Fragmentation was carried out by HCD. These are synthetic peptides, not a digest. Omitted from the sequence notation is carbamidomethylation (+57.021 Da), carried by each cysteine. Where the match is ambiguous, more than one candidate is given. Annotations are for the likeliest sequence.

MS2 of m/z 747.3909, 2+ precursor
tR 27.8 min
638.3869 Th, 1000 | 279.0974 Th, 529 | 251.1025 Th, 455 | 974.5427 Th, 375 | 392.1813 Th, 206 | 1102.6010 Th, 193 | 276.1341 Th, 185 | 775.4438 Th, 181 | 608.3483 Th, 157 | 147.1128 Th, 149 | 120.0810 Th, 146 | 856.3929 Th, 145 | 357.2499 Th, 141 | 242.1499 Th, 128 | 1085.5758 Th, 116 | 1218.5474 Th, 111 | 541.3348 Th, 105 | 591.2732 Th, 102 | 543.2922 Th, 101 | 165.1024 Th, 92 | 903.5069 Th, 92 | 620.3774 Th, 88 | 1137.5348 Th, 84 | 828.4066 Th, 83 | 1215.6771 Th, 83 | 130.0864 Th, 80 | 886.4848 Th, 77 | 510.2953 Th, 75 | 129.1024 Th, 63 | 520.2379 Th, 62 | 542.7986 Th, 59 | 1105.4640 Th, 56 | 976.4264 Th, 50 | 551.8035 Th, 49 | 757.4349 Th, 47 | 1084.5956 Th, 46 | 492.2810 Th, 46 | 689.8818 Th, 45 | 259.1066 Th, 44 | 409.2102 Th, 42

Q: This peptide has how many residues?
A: Residue count: 13.

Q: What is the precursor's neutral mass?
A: Applying (m/z − 1.00728) × 2 yields 1492.767 Da.

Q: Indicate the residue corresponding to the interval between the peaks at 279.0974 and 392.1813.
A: Gap: 113.0839 | Match: leucine or isoleucine (L/I) | Residue mass: 113.0841

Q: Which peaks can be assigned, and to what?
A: {"129.10": "y1-H2O", "130.09": "y1-NH3", "147.11": "y1", "242.15": "internal LQ", "251.10": "a2", "279.10": "b2", "357.25": "y3", "392.18": "b3", "492.28": "internal PPSPI", "520.24": "b4", "541.33": "y5", "542.80": "y10-H2O²⁺", "543.29": "y10-NH3²⁺", "551.80": "y10²⁺", "591.27": "b5", "608.35": "y11²⁺", "620.38": "y6-H2O", "638.39": "y6", "689.88": "y12²⁺", "757.43": "y7-H2O", "775.44": "y7", "856.39": "b7", "886.48": "y8-NH3", "903.51": "y8", "974.54": "y9", "1084.60": "y10-H2O", "1085.58": "y10-NH3", "1102.60": "y10", "1137.53": "b10", "1215.68": "y11"}

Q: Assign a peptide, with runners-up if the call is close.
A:
#1 DYLQAQHPPSPIK (near certain, 99%)

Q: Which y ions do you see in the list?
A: y1, y3, y5, y6, y7, y8, y9, y10, y11 and y12.

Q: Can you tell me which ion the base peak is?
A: The ion y6 gives the peak at m/z 638.3869; it corresponds to the last 6 residues (PPSPIK), charge 1+.

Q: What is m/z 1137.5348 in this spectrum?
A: That peak, m/z 1137.5348, is b10: the first 10 residues (DYLQAQHPPS), charge 1+.